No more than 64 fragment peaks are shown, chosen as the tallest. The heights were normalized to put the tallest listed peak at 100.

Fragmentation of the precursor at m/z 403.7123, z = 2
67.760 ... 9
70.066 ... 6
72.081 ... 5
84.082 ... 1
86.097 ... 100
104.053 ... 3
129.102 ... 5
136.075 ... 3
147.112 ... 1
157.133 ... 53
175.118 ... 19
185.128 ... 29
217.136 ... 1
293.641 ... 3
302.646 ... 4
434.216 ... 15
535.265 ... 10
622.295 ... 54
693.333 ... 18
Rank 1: LASTGAMR (99%)
Molecular formula: C32H59N11O11S
Monoisotopic mass: 805.4116 Da
Explained intensity: 90%
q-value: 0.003
Source protein: Fructose-1,6-bisphosphate aldolase (fba, Q88D67)
Protein positions: 282-289
Order taken from the database: G5-M7
Explained peaks:
86.097	Imm-L/I
622.295	y6
157.133	a2
185.128	b2
175.118	y1
693.333	y7
434.216	y4
535.265	y5
302.646	y6-H2O 2+
104.053	Imm-M

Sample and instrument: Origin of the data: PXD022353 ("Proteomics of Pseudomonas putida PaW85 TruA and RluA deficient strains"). The sample is from Pseudomonas putida KT2440. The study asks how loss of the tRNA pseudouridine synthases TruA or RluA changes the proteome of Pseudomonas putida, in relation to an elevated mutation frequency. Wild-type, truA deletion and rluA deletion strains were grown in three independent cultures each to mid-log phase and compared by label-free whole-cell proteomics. Sample details: strain: PaW85 (KT2440 isogenic); material: whole cells; genotype: wild type; medium: M9 glucose + casamino acids; time: mid-log phase. Digestion of the proteins employed trypsin. The measurements were made on LTQ Orbitrap XL.